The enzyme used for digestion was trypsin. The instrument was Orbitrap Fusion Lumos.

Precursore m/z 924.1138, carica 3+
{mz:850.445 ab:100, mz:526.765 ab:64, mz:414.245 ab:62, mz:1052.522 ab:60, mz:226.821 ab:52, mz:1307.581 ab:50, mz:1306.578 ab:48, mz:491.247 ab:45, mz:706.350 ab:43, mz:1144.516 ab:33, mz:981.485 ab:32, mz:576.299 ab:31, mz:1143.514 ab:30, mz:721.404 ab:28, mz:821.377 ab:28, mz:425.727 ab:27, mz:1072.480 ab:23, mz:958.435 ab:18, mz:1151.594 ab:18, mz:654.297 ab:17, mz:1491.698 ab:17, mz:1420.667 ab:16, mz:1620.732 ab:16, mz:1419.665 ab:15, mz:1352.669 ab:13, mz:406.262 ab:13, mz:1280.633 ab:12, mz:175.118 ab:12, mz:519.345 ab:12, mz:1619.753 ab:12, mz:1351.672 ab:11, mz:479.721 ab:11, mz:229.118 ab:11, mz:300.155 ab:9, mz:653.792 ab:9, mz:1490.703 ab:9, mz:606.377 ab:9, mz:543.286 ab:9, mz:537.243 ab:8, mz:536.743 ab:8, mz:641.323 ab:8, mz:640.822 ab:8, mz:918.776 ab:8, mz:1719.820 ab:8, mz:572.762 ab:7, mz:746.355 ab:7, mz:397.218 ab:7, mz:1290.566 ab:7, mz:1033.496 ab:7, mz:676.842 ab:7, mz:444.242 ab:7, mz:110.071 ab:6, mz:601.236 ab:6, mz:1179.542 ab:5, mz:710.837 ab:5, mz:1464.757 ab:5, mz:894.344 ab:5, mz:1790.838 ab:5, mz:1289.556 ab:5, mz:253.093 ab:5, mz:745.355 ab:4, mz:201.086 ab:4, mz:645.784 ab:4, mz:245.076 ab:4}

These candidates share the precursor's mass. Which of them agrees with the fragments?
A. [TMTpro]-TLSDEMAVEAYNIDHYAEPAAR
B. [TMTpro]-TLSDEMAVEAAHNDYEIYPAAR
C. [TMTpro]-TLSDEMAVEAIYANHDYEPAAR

Option C.

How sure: almost certain, 99%
Interpreted peaks: 110.071 = immonium H; 175.118 = y1; 201.086 = int(EA); 229.118 = int(VE); 245.076 = int(DE); 253.093 = int(HD); 300.155 = int(AVE); 397.218 = y4-NH3; 406.262 = b1; 414.245 = y4; 479.721 = y8++; 519.345 = b2; 536.743 = y9++; 537.243 = y9++ iso1; 543.286 = y5; 606.377 = b3; 653.792 = y11++; 706.350 = y6; 721.404 = b4; 821.377 = y7; 850.445 = b5; 958.435 = y8; 981.485 = b6; 1052.522 = b7; 1072.480 = y9; 1143.514 = y10; 1144.516 = y10 iso1; 1151.594 = b8; 1280.633 = b9; 1289.556 = y11-NH3; 1290.566 = y11-NH3 iso1; 1306.578 = y11; 1307.581 = y11 iso1; 1351.672 = b10; 1352.669 = b10 iso1; 1419.665 = y12; 1420.667 = y12 iso1; 1464.757 = b11; 1490.703 = y13; 1619.753 = y14